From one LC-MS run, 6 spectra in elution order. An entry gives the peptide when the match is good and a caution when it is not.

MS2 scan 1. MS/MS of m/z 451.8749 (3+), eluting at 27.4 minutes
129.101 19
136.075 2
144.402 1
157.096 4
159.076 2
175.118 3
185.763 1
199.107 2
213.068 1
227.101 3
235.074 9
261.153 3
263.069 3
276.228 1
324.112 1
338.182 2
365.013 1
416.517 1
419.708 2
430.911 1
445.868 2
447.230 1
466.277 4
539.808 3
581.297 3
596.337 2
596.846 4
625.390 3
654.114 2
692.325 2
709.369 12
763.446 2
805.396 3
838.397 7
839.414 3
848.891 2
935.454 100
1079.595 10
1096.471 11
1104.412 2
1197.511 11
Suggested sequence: GVTC[+58.0055]PEQDKYR
How sure: 90%
Other candidates: none found
Organism: Homo sapiens
Neutral mass: 1352.603 Da
Ions assigned: a2 129.101, immonium Y 136.075, b2 157.096, y1 175.118, int(PE-CO) 199.107, int(PE) 227.101, int(TC[+58.0055]-CO) 235.074, int(TC[+58.0055]) 263.069, y2 338.182, y6++ 419.708, precursor-H2O+++ 445.868, y3 466.277, y4 581.297, y5-NH3 692.325, y5 709.369, y6 838.397, y7 935.454, y8 1096.471, y9 1197.511

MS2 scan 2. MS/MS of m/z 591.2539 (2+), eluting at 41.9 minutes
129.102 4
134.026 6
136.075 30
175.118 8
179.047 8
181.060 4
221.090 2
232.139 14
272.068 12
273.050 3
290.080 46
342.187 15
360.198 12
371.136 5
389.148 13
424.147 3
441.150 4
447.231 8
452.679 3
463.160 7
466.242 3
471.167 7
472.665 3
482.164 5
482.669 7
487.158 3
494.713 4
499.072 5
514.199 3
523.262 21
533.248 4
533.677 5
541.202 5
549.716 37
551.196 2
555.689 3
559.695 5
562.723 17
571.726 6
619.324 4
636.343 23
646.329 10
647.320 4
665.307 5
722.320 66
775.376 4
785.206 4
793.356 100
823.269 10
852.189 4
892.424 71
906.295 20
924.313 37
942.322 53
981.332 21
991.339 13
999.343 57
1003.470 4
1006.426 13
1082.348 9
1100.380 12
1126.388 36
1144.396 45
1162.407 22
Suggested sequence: C[+58.0055]QVAGW[+31.9898]GSQR
How sure: 40%
Other candidates: none found
Neutral mass: 1180.493 Da
Ions assigned: a1 134.026, y1 175.118, b2-H2O 272.068, b2-NH3 273.050, b2 290.080, b3-H2O 371.136, b3 389.148, y4 447.231, y6 722.320, y7 793.356, y8 892.424

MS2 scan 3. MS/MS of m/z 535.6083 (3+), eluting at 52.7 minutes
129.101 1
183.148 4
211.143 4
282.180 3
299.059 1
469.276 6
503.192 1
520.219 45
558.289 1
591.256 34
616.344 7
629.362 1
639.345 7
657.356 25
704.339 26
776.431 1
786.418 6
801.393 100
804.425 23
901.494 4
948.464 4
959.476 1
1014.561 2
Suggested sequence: STKGPSVFPLAPC[+58.0055]SR
How sure: 90%
Other candidates: none found
Neutral mass: 1603.803 Da
Ions assigned: int(PL-CO) 183.148, int(PL) 211.143, int(PLA) 282.180, y4-NH3 503.192, y4 520.219, b6 558.289, y5 591.256, a7 629.362, b7-H2O 639.345, b7 657.356, y6 704.339, a8 776.431, b8-H2O 786.418, y7 801.393, b8 804.425, y8 948.464, b10 1014.561

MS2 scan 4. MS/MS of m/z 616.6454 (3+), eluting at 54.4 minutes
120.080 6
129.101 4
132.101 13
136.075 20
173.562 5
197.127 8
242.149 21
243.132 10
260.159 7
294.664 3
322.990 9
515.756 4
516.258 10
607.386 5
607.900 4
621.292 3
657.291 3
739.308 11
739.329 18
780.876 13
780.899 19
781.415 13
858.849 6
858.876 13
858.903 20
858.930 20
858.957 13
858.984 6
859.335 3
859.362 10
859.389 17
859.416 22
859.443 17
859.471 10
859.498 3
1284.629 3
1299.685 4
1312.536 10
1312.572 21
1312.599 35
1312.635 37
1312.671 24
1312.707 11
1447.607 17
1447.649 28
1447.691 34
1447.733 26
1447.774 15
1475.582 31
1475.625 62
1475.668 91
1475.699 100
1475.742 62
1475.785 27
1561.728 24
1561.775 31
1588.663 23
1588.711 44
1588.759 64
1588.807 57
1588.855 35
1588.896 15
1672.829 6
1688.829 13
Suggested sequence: ESRPHSRPYMAYLQI
How sure: 65%
Other candidates: none found
Neutral mass: 1846.914 Da
Ions assigned: y1 132.101, immonium Y 136.075, y2-H2O 242.149, y2-NH3 243.132, y2 260.159, b10++ 621.292, b14++ 858.930, a11 1284.629, b11 1312.635, a12 1447.691, b12 1475.699, y12 1475.742, b13 1588.759

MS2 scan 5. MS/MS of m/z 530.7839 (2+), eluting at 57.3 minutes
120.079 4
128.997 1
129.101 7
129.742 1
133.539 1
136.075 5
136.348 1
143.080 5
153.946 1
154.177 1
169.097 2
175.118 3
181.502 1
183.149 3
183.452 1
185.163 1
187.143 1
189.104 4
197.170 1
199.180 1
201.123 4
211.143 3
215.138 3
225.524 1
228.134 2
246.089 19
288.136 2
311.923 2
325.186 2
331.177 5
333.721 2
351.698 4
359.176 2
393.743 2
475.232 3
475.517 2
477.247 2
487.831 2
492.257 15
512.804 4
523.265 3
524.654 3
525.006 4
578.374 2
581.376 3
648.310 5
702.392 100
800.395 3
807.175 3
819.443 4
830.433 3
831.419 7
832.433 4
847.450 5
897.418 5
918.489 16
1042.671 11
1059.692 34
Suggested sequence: AACLPLPGYR
How sure: 60%
Other candidates: none found
Neutral mass: 1059.553 Da
Ions assigned: immonium Y 136.075, b2 143.080, y1 175.118, int(LP-CO) 183.149, int(LP) 211.143, b3 246.089, int(ACL) 288.136, a4 331.177, y6++ 351.698, b4 359.176, y4-NH3 475.232, y4 492.257, y6 702.392, y8 918.489

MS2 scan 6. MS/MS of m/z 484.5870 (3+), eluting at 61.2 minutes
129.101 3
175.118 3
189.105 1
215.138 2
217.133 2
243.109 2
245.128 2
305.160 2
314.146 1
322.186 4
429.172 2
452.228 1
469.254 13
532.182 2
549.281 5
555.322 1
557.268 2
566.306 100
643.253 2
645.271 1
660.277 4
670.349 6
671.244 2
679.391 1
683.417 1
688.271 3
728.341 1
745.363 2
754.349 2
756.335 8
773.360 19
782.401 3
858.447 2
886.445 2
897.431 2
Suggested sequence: IKNQADCIPFFR
How sure: 90%
Other candidates: none found
Organism: Homo sapiens
Neutral mass: 1450.739 Da
Ions assigned: y1 175.118, int(PF-CO) 217.133, int(NQ) 243.109, int(PF) 245.128, y2-NH3 305.160, int(NQA) 314.146, y2 322.186, int(NQAD) 429.172, y3-NH3 452.228, y3 469.254, y4-NH3 549.281, b5 555.322, b10-NH3++ 557.268, y4 566.306, b6 670.349, y5 679.391, a7 745.363, b7-NH3 756.335, b7 773.360, y6 782.401, a8 858.447, b8 886.445, y7 897.431

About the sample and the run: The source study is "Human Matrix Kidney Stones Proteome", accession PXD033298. organism=Homo sapiens. Proteomic characterisation of human kidney matrix stones to describe their protein composition. Three stones from patients with nephrolithiasis were each analysed in up to three technical replicate LC-MS/MS runs, without a comparison group. The sample: material: kidney matrix stone; clinical group: nephrolithiasis; extract: guanidine HCl/EDTA protein extract, tryptic digest. Protease: trypsin. For these measurements the instrument was Orbitrap Fusion.